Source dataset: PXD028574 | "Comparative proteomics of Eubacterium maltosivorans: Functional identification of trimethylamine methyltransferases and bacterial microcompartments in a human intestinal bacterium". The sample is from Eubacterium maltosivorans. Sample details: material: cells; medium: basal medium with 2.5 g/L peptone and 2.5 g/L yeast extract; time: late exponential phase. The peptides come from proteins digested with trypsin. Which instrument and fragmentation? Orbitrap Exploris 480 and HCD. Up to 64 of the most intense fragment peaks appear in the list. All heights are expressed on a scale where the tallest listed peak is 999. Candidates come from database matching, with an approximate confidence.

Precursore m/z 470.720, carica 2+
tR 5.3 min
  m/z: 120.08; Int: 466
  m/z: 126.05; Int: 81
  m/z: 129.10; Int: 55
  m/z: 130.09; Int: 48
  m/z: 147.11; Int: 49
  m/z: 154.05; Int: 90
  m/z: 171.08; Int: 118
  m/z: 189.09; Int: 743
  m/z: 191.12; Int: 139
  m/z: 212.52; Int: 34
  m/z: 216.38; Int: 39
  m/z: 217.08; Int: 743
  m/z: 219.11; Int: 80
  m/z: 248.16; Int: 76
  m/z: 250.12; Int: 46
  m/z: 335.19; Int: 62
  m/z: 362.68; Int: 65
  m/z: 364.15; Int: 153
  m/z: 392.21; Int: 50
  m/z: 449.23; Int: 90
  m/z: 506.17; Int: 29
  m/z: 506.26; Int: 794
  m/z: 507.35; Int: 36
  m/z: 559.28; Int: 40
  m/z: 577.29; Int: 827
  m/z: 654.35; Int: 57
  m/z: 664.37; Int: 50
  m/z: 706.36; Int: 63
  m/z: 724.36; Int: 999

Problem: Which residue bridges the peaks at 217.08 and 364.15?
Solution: A gap of 147.07 fits phenylalanine (F), residue mass 147.07.

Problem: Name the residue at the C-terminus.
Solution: It is lysine (K).

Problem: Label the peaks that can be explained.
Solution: 147.11 [y1] | 248.16 [y2] | 335.19 [y3] | 392.21 [y4] | 449.23 [y5] | 506.26 [y6] | 577.29 [y7] | 724.36 [y8] | 362.68 [y8^2] | 217.08 [b2] | 364.15 [b3] | 129.10 [y1-H2O] | 130.09 [y1-NH3] | 559.28 [y7-H2O] | 706.36 [y8-H2O] | 189.09 [a2] | 191.12 [internal FA-CO] | 219.11 [internal FA] | 120.08 [F immonium]

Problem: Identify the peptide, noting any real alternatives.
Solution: SEFAGGGSTK
Match confidence: 0.99

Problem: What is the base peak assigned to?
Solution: The ion y8 gives the peak at m/z 724.36; it corresponds to the last 8 residues (FAGGGSTK), charge 1+.